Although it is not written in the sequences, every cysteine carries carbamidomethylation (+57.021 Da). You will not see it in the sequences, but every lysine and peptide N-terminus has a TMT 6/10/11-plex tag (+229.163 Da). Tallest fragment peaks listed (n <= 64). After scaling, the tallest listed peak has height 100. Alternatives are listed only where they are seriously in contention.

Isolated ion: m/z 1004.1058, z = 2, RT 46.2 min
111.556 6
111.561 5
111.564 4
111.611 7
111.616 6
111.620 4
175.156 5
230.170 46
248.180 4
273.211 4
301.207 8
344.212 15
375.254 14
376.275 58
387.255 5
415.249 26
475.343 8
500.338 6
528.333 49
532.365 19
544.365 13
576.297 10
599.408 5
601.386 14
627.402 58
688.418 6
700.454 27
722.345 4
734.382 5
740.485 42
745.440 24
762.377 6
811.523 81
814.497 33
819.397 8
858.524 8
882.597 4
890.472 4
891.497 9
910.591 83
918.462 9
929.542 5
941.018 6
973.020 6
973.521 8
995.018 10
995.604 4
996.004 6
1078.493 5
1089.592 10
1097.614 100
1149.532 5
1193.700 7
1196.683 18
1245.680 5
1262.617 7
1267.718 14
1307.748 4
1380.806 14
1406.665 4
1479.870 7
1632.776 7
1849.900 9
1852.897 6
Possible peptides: {"NALVLAVPADNPAGVK": "99%"}
Modifications: only the fixed ones
Chemical formula: C85[13C]8H157N21[15N]2O25
Error: +2.0 ppm
Explained intensity: 72%
Cleavages seen: 12 of 15
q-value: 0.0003
Organism: Oceanidesulfovibrio marinus
Residues the ladder does not order: P8-D10, P12-A13
Peak identities:
230.170 intact tag
344.212 b1
376.275 y1
387.255 a2
415.249 b2
475.343 y2
500.338 a3
528.333 b3
532.365 y3
599.408 a4
627.402 b4
700.454 y5
740.485 b5
811.523 b6
814.497 y6
882.597 a7
910.591 b7
1097.614 y9
1193.700 b10
1196.683 y10
1267.718 y11
1307.748 b11
1380.806 y12
1479.870 y13

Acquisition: Material from Oceanidesulfovibrio marinus was analysed. The sample was digested using trypsin. Acquired on Q Exactive Plus with HCD.